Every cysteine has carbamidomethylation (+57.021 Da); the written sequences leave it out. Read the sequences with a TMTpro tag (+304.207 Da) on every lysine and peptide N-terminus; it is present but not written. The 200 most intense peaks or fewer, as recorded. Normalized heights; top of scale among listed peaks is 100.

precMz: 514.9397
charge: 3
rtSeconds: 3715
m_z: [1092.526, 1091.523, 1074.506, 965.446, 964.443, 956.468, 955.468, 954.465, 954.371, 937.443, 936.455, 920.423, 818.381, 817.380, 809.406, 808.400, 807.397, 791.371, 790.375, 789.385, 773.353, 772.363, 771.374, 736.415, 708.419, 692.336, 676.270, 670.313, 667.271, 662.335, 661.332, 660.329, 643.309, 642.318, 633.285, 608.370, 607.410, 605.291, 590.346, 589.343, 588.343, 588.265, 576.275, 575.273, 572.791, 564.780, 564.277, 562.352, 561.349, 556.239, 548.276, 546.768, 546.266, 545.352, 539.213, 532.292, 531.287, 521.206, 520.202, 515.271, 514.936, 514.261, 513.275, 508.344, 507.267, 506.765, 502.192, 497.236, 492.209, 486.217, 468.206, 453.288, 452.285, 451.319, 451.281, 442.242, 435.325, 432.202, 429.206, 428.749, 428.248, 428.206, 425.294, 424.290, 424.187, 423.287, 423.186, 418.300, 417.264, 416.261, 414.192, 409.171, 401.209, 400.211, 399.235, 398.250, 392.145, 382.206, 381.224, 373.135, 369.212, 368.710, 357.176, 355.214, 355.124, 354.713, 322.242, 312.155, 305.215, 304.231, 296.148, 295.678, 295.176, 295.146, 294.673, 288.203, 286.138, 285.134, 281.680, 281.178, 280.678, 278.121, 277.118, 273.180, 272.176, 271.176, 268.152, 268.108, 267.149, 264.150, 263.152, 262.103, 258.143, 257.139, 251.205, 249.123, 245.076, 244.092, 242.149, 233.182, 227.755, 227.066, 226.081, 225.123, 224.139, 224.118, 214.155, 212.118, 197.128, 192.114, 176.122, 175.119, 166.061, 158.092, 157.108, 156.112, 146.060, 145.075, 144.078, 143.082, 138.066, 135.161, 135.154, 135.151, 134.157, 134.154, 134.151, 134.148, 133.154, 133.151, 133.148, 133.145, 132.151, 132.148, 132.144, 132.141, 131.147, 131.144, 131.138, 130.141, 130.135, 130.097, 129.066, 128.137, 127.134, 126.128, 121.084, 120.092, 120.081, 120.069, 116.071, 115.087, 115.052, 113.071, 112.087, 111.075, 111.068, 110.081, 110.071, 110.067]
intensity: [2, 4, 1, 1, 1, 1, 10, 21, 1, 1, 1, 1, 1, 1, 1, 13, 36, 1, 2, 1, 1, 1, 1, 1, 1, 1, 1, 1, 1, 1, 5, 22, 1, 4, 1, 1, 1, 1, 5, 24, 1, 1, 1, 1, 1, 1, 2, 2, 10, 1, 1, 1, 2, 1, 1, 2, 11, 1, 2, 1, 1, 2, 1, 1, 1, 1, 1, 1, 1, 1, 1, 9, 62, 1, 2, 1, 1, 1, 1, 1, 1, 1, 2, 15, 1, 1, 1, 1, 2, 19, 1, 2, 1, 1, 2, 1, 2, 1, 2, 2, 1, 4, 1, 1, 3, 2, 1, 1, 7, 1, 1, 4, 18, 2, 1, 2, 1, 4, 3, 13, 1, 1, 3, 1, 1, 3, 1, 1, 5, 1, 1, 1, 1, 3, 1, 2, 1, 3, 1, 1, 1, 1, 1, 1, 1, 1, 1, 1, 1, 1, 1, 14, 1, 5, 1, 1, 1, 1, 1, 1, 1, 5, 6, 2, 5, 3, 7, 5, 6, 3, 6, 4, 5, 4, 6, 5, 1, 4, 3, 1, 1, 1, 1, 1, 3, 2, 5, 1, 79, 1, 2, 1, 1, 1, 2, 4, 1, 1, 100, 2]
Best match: FHFFEDQLR - 99%
Theoretical neutral mass: 1541.7952 Da | Precursor error: +1.4 ppm | Bonds covered: 8 of 8 | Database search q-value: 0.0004 | Protein's organism: Homo sapiens | Stretches of unproven order: none
Explained peaks:
* 110.071 = Imm-H
* 111.075 = Imm-H isotope
* 112.087 = Imm-R-NH3
* 120.081 = Imm-F
* 121.084 = Imm-F isotope
* 126.128 = reporter ion
* 127.134 = reporter ion
* 128.137 = reporter ion
* 130.135 = reporter ion
* 130.141 = reporter ion
* 131.138 = reporter ion
* 131.144 = reporter ion
* 131.147 = reporter ion
* 132.141 = reporter ion
* 132.144 = reporter ion
* 132.148 = reporter ion
* 132.151 = reporter ion
* 133.145 = reporter ion
* 133.148 = reporter ion
* 133.151 = reporter ion
* 133.154 = reporter ion
* 134.148 = reporter ion
* 134.151 = reporter ion
* 134.154 = reporter ion
* 134.157 = reporter ion
* 135.151 = reporter ion
* 135.154 = reporter ion
* 135.161 = reporter ion
* 157.108 = y1-H2O
* 158.092 = y1-NH3
* 175.119 = y1
* 176.122 = y1 isotope
* 214.155 = QL-CO internal
* 227.066 = ED-H2O internal
* 242.149 = QL internal
* 244.092 = DQ internal
* 245.076 = ED internal
* 249.123 = FE-CO internal
* 257.139 = y4-H2O^2
* 267.149 = FF-CO internal
* 268.152 = FF-CO internal isotope
* 271.176 = y2-NH3
* 277.118 = FE internal
* 278.121 = FE internal isotope
* 285.134 = HF internal
* 286.138 = HF internal isotope
* 288.203 = y2
* 295.146 = FF internal
* 295.176 = b2^2
* 295.678 = b2^2 isotope
* 296.148 = FF internal isotope
* 305.215 = whole tag
* 355.124 = EDQ-H2O internal
* 357.176 = DQL internal
* 368.710 = b3^2
* 369.212 = b3^2 isotope
* 373.135 = EDQ internal
* 392.145 = FED internal
* 398.250 = y3-H2O
* 399.235 = y3-NH3
* 416.261 = y3
* 417.264 = y3 isotope
* 424.187 = FFE internal
* 424.290 = a1
* 425.294 = a1 isotope
* 432.202 = HFF internal
* 442.242 = b4^2
* 452.285 = b1
* 453.288 = b1 isotope
* 486.217 = EDQL internal
* 506.765 = b5^2
* 507.267 = b5^2 isotope
* 513.275 = y4-H2O
* 514.936 = precursor^3
* 520.202 = FEDQ internal
* 521.206 = FEDQ internal isotope
* 531.287 = y4
* 532.292 = y4 isotope
* 539.213 = FFED internal
* 546.266 = y8^2
* 546.768 = y8^2 isotope
* 561.349 = a2
* 562.352 = a2 isotope
* 564.277 = b6^2
* 564.780 = b6^2 isotope
* 589.343 = b2
* 590.346 = b2 isotope
* 642.318 = y5-H2O
* 643.309 = y5-NH3
* 660.329 = y5
* 661.332 = y5 isotope
* 662.335 = y5 2nd isotope
* 708.419 = a3
* 736.415 = b3
* 789.385 = y6-H2O
* 790.375 = y6-NH3
* 791.371 = y6-NH3 isotope
* 807.397 = y6
* 808.400 = y6 isotope
* 809.406 = y6 2nd isotope
* 936.455 = y7-H2O
* 937.443 = y7-NH3
* 954.465 = y7
* 955.468 = y7 isotope
* 956.468 = y7 2nd isotope
* 1074.506 = y8-NH3
* 1091.523 = y8
* 1092.526 = y8 isotope

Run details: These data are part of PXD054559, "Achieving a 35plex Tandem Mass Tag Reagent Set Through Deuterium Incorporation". Derived from Homo sapiens. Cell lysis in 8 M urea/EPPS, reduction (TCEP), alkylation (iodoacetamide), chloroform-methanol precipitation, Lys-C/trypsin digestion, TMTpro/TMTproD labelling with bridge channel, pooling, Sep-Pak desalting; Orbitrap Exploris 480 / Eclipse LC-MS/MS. Recorded for this sample: material: cells. Enzyme: trypsin. Spectra were acquired by HCD fragmentation.